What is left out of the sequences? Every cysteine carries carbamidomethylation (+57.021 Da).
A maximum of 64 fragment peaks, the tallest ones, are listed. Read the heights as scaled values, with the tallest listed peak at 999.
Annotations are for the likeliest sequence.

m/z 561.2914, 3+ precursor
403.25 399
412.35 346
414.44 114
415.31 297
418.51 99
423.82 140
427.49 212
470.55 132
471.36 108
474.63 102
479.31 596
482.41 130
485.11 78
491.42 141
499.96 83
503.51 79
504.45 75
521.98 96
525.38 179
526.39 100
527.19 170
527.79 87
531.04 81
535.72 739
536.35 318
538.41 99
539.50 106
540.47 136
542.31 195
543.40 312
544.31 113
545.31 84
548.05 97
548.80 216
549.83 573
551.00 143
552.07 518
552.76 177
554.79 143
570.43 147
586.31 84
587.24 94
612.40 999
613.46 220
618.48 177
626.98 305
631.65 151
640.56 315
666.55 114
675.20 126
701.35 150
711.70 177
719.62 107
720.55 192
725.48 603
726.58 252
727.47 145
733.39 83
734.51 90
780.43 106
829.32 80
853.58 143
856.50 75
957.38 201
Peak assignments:
412.35 y4
525.38 y5 +L
612.40 y6 +S
725.48 y7 +L
853.58 y8 +Q
427.49 y8(2+)
491.42 y9(2+) +Q
640.56 y12(2+) +PSN
720.55 y13(2+) +C
403.25 b3 +LEC
587.24 b5 +PS
701.35 b6 +N
829.32 b7 +Q
415.31 b7(2+)
957.38 b8 +Q
479.31 b8(2+)
535.72 b9(2+) +L
626.98 b11-H2O(2+)
613.46 y6 isotope
726.58 y7 isotope
Suggested sequence: LECPSNQQLSLPAPK, 99%
Modified residues: only the fixed ones | Chemical formula: C72H120N20O24S | Calculated monoisotopic mass: 1680.8505 Da | Precursor mass error: +1.1 ppm | Intensity explained: 50% | Bond coverage: 9 of 14 | Precursor neutral mass: 1680.852 Da | Order taken from the database: L1-E2, P4-S5, P12-K15

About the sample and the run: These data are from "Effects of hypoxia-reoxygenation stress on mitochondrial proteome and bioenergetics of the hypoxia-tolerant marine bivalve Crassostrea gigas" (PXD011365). The sample was obtained from Magallana gigas. Gill mitochondria isolated; total proteins separated by 1D PAGE and in-gel trypsin digested (LTQ Orbitrap Classic), or phosphoproteins enriched with Pro-Q Diamond, short 1D PAGE cleanup, in-gel digestion, StageTips; C18 nanoLC, data-dependent CID MS/MS on LTQ Orbitrap Velos. Experimental condition: material: gill mitochondria; extract: phosphoprotein-enriched mitochondrial proteins. Protease for the digest: trypsin. Fragments were measured at unit resolution, so match them within 0.5 m/z.